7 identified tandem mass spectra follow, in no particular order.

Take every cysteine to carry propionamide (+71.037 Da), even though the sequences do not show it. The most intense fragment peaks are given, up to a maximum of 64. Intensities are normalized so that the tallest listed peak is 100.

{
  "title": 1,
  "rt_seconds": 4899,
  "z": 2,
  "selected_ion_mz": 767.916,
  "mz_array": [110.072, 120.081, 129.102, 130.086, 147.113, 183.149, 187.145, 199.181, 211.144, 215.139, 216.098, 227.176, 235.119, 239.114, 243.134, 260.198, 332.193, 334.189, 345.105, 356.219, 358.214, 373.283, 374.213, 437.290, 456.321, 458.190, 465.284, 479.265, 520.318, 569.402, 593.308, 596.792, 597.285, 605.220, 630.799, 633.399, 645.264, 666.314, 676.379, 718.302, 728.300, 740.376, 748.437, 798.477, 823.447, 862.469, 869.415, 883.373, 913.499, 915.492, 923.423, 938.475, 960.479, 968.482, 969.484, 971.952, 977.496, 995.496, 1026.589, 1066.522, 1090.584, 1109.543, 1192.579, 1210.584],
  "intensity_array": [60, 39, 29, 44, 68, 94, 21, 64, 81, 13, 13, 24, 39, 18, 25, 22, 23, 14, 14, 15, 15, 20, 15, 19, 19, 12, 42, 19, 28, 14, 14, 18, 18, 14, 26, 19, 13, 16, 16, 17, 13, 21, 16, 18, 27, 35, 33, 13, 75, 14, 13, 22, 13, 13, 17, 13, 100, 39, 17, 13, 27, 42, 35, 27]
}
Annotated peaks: Imm-F (120.081), y1-H2O (129.102), y1-NH3 (130.086), y1 (147.113), a2 (215.139), b2 (243.134), y2 (260.198), b3 (356.219), y9-CH4SO (915.492), y10 (1066.522)
First choice: LELLSSGPSM(+15.99)PFIK
Reliability: 90%
Source protein: Mediator of RNA polymerase II transcription subunit 13 (MED13, Q9UHV7)
Taxon: Homo sapiens
Observed mass: 1533.817 Da

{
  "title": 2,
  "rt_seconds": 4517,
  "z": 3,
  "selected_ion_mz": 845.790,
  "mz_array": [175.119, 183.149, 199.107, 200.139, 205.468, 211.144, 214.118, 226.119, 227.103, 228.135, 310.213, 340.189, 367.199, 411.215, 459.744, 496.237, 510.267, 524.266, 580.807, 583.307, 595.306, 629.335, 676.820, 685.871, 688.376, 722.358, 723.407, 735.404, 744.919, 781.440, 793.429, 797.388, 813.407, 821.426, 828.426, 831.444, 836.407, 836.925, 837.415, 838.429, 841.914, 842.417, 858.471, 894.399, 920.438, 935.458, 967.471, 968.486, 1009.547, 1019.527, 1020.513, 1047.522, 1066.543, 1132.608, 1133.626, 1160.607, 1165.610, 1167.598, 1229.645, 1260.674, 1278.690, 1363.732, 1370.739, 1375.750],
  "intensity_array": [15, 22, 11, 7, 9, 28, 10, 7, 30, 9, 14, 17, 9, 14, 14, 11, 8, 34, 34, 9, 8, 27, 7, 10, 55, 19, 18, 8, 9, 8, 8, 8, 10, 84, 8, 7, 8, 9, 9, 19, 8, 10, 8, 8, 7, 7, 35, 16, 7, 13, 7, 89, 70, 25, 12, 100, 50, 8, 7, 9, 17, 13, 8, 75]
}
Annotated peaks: int. LP-CO (183.149), int. PE-CO (199.107), int. LP (211.144), int. PE (227.103), int. PLV (310.213), int. PEL (340.189), y3 (367.199), b7 2+ (411.215), b8 2+ (459.744), y4 (496.237), b9 2+ (524.266), b10 2+ (580.807), y10 2+ (583.307), y5 (595.306), b11 2+ (629.335), b12 2+ (685.871), y12 2+ (688.376), b6 (722.358), y6 (723.407), b13 2+ (735.404), y13 2+ (744.919), a7 (793.429), b7 (821.426), y7 (838.429), y8 (967.471), a9 (1019.527), b9 (1047.522), y9 (1066.543), a10 (1132.608), b10 (1160.607), y10 (1165.610), y11-H2O (1260.674), y11 (1278.690), b12 (1370.739), y12 (1375.750)
First choice: GHRIEEVPELPLVVEDKVEGYK
Reliability: 99%
Source protein: Large ribosomal subunit protein uL4 (RPL4, P36578)
Taxon: Homo sapiens
Observed mass: 2534.348 Da

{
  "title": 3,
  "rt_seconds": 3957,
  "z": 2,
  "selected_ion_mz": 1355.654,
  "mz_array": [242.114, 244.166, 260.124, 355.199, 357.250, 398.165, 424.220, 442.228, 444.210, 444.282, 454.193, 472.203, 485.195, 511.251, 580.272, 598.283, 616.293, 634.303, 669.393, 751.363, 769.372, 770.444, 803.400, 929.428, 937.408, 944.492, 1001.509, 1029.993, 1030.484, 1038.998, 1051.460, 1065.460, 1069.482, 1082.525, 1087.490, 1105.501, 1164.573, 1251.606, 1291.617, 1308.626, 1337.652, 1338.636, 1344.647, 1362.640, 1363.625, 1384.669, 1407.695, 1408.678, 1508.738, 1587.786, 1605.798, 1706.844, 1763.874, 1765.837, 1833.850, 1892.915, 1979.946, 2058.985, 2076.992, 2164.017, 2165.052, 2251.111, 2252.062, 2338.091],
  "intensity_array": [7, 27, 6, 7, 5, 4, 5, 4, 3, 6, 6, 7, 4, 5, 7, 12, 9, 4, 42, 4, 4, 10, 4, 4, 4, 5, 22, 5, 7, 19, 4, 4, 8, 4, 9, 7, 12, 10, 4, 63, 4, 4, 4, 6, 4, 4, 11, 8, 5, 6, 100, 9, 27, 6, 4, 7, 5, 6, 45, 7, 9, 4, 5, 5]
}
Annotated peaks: b3-H2O (242.114), y2 (244.166), b3 (260.124), b4-H2O (355.199), y3 (357.250), b5-H2O (442.228), y4 (444.282), int. PSEGT (472.203), b7-H2O (616.293), b7 (634.303), y6 (669.393), y7 (770.444), y15 2+ (803.400), b10-H2O (929.428), y8 (944.492), y9 (1001.509), y20-H2O 2+ (1029.993), y20-NH3 2+ (1030.484), y20 2+ (1038.998), y21 2+ (1082.525), b12-H2O (1087.490), b12 (1105.501), y10 (1164.573), y11 (1251.606), y12 (1308.626), b15-H2O (1384.669), y13 (1407.695), y14 (1508.738), y15-H2O (1587.786), y15 (1605.798), y16 (1706.844), y17 (1763.874), y18 (1892.915), y19 (1979.946), y20-H2O (2058.985), y20 (2076.992), y21 (2164.017), y23 (2338.091)
First choice: TASISSSPSEGTPTVGSYGCTPQSLPK
Reliability: 99%
Source protein: La-related protein 1 (LARP1, Q6PKG0)
Taxon: Homo sapiens
Observed mass: 2709.293 Da

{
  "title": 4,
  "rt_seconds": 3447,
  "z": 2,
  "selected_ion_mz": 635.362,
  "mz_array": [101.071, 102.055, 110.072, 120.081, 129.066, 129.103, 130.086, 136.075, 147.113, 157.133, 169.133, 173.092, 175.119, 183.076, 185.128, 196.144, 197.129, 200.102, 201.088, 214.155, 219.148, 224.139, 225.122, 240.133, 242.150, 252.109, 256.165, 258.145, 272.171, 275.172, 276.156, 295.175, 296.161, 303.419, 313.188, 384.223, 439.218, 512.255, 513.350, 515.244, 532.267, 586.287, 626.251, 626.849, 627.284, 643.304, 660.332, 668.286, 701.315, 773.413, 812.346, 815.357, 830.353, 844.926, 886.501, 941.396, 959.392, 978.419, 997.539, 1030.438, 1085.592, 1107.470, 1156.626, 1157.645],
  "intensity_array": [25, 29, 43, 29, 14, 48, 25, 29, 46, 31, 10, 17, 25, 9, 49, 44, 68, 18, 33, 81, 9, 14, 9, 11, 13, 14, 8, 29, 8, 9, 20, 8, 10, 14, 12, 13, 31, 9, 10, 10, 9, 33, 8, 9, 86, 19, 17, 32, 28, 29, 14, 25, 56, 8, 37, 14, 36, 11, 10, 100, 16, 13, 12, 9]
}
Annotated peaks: Imm-Q (101.071), Imm-E (102.055), y1-H2O (129.103), y1-NH3 (130.086), y1 (147.113), a2 (157.133), b2 (185.128), b3 (256.165), y2-NH3 (258.145), y2 (275.172), int. AQL (313.188), b4 (384.223), y4-NH3 (515.244), y4 (532.267), precursor-NH3 2+ (626.849), y5-NH3 (643.304), y5 (660.332), y6 (773.413), y7 (886.501), y8-NH3 (997.539), y9 (1085.592), y10 (1156.626)
First choice: IAAQLLQQEQK
Reliability: 99%
Source protein: Leucine-rich repeat and calponin homology domain-containing protein 2 (LRCH2, Q5VUJ6)
Taxon: Homo sapiens
Observed mass: 1268.709 Da

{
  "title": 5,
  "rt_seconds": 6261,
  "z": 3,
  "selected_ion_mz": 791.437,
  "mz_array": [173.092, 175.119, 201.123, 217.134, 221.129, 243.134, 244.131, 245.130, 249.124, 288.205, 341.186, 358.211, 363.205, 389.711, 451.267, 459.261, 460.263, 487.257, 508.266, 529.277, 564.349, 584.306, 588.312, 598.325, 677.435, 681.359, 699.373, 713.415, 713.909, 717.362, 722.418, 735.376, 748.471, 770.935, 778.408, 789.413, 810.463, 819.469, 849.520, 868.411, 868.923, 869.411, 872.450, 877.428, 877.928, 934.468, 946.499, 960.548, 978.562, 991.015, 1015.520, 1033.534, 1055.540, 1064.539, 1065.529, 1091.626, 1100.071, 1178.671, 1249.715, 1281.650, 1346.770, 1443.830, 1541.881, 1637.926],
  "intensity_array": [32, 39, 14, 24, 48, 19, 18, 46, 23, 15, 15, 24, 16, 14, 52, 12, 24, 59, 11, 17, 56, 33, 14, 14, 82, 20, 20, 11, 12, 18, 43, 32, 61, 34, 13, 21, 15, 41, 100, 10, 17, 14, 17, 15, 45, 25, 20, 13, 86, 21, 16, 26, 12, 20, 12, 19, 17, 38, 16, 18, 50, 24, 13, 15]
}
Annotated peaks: int. TA (173.092), y1 (175.119), int. SL (201.123), int. FP-CO (217.134), a2 (221.129), int. IE (243.134), int. FP (245.130), b2 (249.124), y2 (288.205), int. PFI (358.211), int. PPPA (363.205), y3 (451.267), int. PFIE (487.257), y4 (564.349), int. PFIEP (584.306), y5 (677.435), int. PFIEPP (681.359), y13-H2O 2+ (713.415), y13-NH3 2+ (713.909), b6-H2O (717.362), y13 2+ (722.418), b6 (735.376), y6 (748.471), y14 2+ (770.935), y15-H2O 2+ (810.463), y15 2+ (819.469), y7 (849.520), y8-H2O (960.548), y8 (978.562), y10 (1178.671), y11 (1249.715), b12 (1281.650), y12 (1346.770), y13 (1443.830), y15 (1637.926)
First choice: TFPFIEPPPPASLETAILYLR
Reliability: 99%
Source protein: Probable ATP-dependent RNA helicase DHX34 (DHX34, Q14147)
Taxon: Homo sapiens
Observed mass: 2371.289 Da

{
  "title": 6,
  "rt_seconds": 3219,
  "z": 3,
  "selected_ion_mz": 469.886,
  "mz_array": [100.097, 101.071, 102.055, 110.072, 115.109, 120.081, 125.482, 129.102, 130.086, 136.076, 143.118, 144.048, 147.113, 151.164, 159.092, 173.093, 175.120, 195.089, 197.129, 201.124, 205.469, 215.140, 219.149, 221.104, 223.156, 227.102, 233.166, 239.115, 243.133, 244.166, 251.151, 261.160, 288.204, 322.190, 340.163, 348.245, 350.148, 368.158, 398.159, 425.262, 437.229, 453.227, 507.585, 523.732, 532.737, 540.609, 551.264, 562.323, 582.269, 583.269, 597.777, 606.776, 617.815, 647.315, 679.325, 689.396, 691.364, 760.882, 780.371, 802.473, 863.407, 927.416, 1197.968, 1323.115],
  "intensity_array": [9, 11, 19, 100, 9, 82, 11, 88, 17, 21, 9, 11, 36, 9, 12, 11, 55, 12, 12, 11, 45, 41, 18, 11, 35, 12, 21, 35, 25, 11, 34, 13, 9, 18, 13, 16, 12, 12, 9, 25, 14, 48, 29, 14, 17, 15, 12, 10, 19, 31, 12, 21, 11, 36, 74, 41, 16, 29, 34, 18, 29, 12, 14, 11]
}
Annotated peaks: Imm-E (102.055), Imm-H (110.072), Imm-F (120.081), y1 (175.120), a2 (215.140), b2 (243.133), y2 (322.190), y5 2+ (340.163), int. ETH-H2O (350.148), int. ETH (368.158), y3 (453.227), y8-H2O 2+ (523.732), y8 2+ (532.737), y9-CH4SO 2+ (551.264), y4 (582.269), y9 2+ (583.269), y5 (679.325), y6 (780.371), y7-CH4SO (863.407), y7 (927.416)
First choice: LETHM(+15.99)TPEMFR
Reliability: 99%
Source protein: ATP-dependent RNA helicase A (DHX9, Q08211)
Taxon: Homo sapiens
Observed mass: 1406.636 Da

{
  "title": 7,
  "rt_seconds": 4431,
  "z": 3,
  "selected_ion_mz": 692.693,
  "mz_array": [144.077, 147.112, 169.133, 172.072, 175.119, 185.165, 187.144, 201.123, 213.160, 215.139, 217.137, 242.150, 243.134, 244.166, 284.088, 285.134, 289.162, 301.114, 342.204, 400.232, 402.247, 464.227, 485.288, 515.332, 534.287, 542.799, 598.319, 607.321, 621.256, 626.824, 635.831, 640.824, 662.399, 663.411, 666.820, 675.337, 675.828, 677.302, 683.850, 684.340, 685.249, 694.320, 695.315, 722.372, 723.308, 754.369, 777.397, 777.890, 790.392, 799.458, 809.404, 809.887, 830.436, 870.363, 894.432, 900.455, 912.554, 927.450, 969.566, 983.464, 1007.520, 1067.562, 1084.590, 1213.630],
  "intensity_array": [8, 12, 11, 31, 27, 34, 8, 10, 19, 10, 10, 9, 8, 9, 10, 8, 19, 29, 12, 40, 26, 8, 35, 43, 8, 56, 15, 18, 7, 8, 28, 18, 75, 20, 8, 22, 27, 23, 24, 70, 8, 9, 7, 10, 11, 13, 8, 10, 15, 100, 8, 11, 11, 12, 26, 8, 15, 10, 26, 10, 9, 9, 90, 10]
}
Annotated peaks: y1 (147.112), a2 (185.165), b2 (213.160), b3 (342.204), y5-CH4SO (621.256), y5 (685.249), y12-CH4SO 2+ (722.372), y12 2+ (754.369), y13-H2O 2+ (809.404), y13-NH3 2+ (809.887)
First choice: VLEVQPEKLELIM(+15.99)DEM(+15.99)K
Reliability: 90%
Source protein: Pumilio homolog 3 (PUM3, Q15397)
Taxon: Homo sapiens
Observed mass: 2075.057 Da

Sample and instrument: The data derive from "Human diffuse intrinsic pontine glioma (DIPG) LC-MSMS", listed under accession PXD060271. Source species: Homo sapiens. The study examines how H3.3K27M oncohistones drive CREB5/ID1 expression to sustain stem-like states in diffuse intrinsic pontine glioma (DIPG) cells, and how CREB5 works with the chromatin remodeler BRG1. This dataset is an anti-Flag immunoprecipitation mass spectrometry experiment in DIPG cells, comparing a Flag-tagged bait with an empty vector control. Enzymatic digestion was performed using trypsin. The fragmentation method was HCD, and the measurements were made on Q Exactive HF.